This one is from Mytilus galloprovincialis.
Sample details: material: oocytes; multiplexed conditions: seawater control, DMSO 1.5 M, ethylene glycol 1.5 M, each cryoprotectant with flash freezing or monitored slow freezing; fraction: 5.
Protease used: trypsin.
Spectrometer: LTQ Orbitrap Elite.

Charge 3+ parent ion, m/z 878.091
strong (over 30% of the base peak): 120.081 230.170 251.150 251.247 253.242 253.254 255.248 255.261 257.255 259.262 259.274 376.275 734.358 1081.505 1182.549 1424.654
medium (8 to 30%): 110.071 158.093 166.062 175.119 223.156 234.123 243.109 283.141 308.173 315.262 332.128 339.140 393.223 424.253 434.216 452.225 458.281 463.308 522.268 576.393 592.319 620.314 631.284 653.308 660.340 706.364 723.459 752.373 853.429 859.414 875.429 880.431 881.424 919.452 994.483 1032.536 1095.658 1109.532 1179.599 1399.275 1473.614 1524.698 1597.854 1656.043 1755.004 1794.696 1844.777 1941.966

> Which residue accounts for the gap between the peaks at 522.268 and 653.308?
Delta = 131.040; match: methionine (M) (residue mass 131.040).

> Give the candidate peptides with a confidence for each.
LHGGSPANFLDVGGGATSNQVMEAFR
ID confidence: confident

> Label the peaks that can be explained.
110.071 H immonium | 120.081 F immonium | 158.093 y1-NH3 | 175.119 y1 | 223.156 a2 | 243.109 GGGA internal | 251.150 b2 | 283.141 PAN internal | 308.173 b3 | 332.128 MEA internal | 339.140 HGGS internal | 393.223 y3 | 434.216 b5-H2O | 452.225 b5 | 522.268 y4 | 592.319 a7 | 620.314 b7 | 653.308 y5 | 706.364 a8 | 734.358 b8 | 752.373 y6 | 853.429 a9 | 880.431 y7 | 881.424 b9 | 994.483 y8 | 1081.505 y9 | 1109.532 b11 | 1182.549 y10 | 1424.654 y14